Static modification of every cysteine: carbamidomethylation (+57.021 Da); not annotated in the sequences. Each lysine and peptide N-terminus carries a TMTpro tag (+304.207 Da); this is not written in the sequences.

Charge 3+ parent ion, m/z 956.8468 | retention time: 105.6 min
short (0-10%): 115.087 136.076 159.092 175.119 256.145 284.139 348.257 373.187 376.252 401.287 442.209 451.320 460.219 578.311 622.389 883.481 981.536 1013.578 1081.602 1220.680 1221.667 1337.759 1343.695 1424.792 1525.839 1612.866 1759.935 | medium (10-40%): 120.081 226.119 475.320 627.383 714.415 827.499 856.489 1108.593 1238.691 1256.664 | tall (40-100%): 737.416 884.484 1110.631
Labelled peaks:
m/z 175.119: y1 +R
m/z 401.287: y3 +LL
m/z 627.383: y5 +PE
m/z 714.415: y6 +S
m/z 827.499: y7 +L
m/z 1013.578: y8 +W
m/z 1110.631: y9 +P
m/z 1238.691: y10 +Q
m/z 1337.759: y11 +V
m/z 1424.792: y12 +S
m/z 1525.839: y13 +T
m/z 1612.866: y14 +S
m/z 1759.935: y15 +F
m/z 376.252: b1 +A
m/z 475.320: b2 +V
m/z 622.389: b3 +F
m/z 737.416: b4 +D
m/z 884.484: b5 +F
m/z 981.536: b6 +P
m/z 1256.664: b8 +QF
m/z 1343.695: b9 +S
m/z 1220.680: y10-H2O
m/z 1221.667: y10-NH3
m/z 348.257: a1
m/z 856.489: a5
m/z 226.119: int PQ
m/z 256.145: int PW-CO
m/z 284.139: int PW
m/z 373.187: int FPQ
m/z 460.219: int PQFS
m/z 120.081: immonium F
m/z 159.092: immonium W
Rank 1: AVFDFPQFSTSVQPWLSPELLR
Chance of being right: 99%
Modified residues: only the fixed ones | Calculated monoisotopic mass: 2867.5183 Da | Error: +0.1 ppm | Share of listed intensity explained: 92% | Backbone bonds with an ion: 19 of 21 | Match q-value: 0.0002

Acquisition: The sample material stems from Rattus norvegicus. Cleavage enzyme: trypsin. The instrument in this experiment was Q Exactive HF.